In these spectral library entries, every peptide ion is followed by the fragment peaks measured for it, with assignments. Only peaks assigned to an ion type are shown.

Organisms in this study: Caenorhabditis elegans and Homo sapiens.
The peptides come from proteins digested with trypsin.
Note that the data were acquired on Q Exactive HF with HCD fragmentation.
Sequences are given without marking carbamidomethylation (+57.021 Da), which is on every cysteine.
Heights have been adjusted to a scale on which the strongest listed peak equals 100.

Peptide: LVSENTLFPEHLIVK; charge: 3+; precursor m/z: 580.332
120.081; 100 (imm F)
129.103; 27 (y1-H2O)
130.087; 21 (y1-NH3)
147.113; 30 (y1)
185.165; 100 (a2)
213.160; 21 (b2)
246.182; 12 (y2)
331.124; 10 (int. SEN)
364.161; 11 (int. PEH)
418.258; 9 (y7++)
432.173; 12 (int. SENT)
472.350; 7 (y4)
477.247; 20 (int. PEHL)
590.332; 21 (int. PEHLI)
609.408; 9 (y5)
835.505; 43 (y7)
982.573; 24 (y8)
1095.658; 7 (y9)
How sure: very strong

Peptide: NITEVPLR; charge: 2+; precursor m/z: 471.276
70.066; 12 (imm P)
72.081; 13 (imm V)
74.061; 9 (imm T)
84.045; 6 (imm E-H2O)
86.097; 60 (imm L/I)
87.056; 4 (a1)
102.055; 8 (imm E)
112.087; 2 (imm R-NH3)
169.133; 3 (int. VP-CO)
175.119; 18 (y1)
183.150; 3 (int. PL-CO)
187.145; 3 (int. IT-CO)
197.128; 5 (int. VP)
200.140; 100 (a2)
203.103; 7 (int. TE-CO)
211.108; 2 (b2-NH3)
211.144; 5 (int. PL)
213.086; 5 (int. TE-H2O)
215.140; 3 (int. IT)
228.135; 12 (b2)
231.097; 8 (int. TE)
311.172; 2 (b3-H2O)
312.154; 4 (b3-NH3)
330.168; 2 (int. TEV)
368.229; 19 (y3-NH3)
385.256; 18 (y3)
467.298; 2 (y4-NH3)
484.324; 24 (y4)
613.368; 12 (y5)
714.415; 59 (y6)
How sure: very strong

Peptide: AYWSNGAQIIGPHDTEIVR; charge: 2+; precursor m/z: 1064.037
159.092; 42 (imm W)
175.119; 27 (y1)
200.103; 5 (int. AQ)
207.111; 9 (a2)
242.149; 6 (int. QI)
274.119; 6 (int. WS)
274.189; 6 (y2)
387.271; 8 (y3)
421.187; 9 (b3)
568.805; 5 (y10++)
617.352; 23 (y5)
662.258; 6 (b6-NH3)
750.329; 5 (b7)
966.491; 25 (y8)
974.438; 7 (b9-NH3)
1023.524; 100 (y9)
1055.017; 7 (p-H2O++)
1136.613; 48 (y10)
1249.683; 21 (y11)
1377.733; 18 (y12)
1505.794; 12 (y14)
1619.845; 10 (y15)
1706.868; 14 (y16)
How sure: very strong

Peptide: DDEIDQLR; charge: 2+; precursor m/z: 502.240
84.045; 18 (imm E-H2O)
86.097; 100 (imm L/I)
88.040; 11 (a1)
101.071; 29 (imm Q)
102.056; 32 (imm E)
158.093; 10 (y1-NH3)
175.122; 55 (y1)
203.067; 21 (a2)
231.062; 38 (b2)
271.176; 17 (y2-NH3)
288.205; 11 (y2)
360.104; 13 (b3)
416.262; 26 (y3)
531.289; 40 (y4)
644.373; 24 (y5)
773.413; 11 (y6)
How sure: very strong

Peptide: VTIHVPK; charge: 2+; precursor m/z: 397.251
70.066; 32 (imm P)
72.082; 100 (imm V)
74.061; 6 (imm T)
84.081; 30 (imm K-NH3)
86.097; 60 (imm L/I)
110.072; 26 (imm H)
129.103; 31 (y1-H2O)
130.086; 16 (y1-NH3)
147.113; 30 (y1)
169.134; 4 (int. VP-CO)
173.129; 37 (a2)
183.113; 31 (b2-H2O)
197.129; 9 (int. VP)
201.124; 18 (b2)
209.142; 9 (int. HV-CO)
226.155; 10 (y2-H2O)
237.135; 26 (int. HV)
240.651; 7 (y4++)
244.166; 34 (y2)
251.151; 25 (int. IH)
297.193; 7 (y5++)
334.190; 3 (int. HVP)
343.234; 11 (y3)
347.719; 7 (y6++)
350.219; 24 (int. IHV)
352.198; 34 (int. TIH)
423.271; 8 (a4)
451.268; 28 (b4)
480.298; 8 (y4)
593.381; 6 (y5)
694.432; 9 (y6)
How sure: very strong